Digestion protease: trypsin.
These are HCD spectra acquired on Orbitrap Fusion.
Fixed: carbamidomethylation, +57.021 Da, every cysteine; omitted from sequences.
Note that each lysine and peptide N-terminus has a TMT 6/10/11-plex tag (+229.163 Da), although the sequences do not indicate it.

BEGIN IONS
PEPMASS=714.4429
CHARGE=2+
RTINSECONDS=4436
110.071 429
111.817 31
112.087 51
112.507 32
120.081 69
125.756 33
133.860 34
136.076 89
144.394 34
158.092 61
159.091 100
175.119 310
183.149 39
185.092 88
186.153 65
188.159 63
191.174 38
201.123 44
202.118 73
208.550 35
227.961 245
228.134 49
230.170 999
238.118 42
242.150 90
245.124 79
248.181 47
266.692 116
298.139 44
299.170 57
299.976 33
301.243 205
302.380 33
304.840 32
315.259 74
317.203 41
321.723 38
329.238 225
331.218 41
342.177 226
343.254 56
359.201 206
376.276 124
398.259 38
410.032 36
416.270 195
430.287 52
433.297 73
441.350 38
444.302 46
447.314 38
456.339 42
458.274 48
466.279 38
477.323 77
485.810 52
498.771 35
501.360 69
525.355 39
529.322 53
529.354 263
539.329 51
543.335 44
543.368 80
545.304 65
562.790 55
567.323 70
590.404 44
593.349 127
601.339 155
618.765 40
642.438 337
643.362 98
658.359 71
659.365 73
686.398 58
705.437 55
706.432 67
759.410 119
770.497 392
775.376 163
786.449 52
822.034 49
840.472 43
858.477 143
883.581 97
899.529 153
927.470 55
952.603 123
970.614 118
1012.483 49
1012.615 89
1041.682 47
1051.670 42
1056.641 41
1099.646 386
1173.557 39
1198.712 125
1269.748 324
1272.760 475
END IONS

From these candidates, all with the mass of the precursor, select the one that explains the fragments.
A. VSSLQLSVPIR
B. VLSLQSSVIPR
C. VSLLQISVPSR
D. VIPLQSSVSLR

C = VSLLQISVPSR. How many b and y ions does each candidate match? 5 for A, 8 for B, 15 for C and 3 for D.

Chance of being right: 99%
Fragment assignments:
112.087 → immonium R-NH3
158.092 → y1-NH3
175.119 → y1
230.170 → tag ion
245.124 → y2-NH3
301.243 → a1
329.238 → b1
342.177 → y3-NH3
359.201 → y3
398.259 → b2-H2O
416.270 → b2
458.274 → y4
501.360 → a3
529.354 → b3
545.304 → y5
642.438 → b4
705.437 → parent-H2O++
770.497 → b5
786.449 → y7
883.581 → b6
899.529 → y8
952.603 → b7-H2O
970.614 → b7
1012.615 → y9
1051.670 → b8-H2O
1099.646 → y10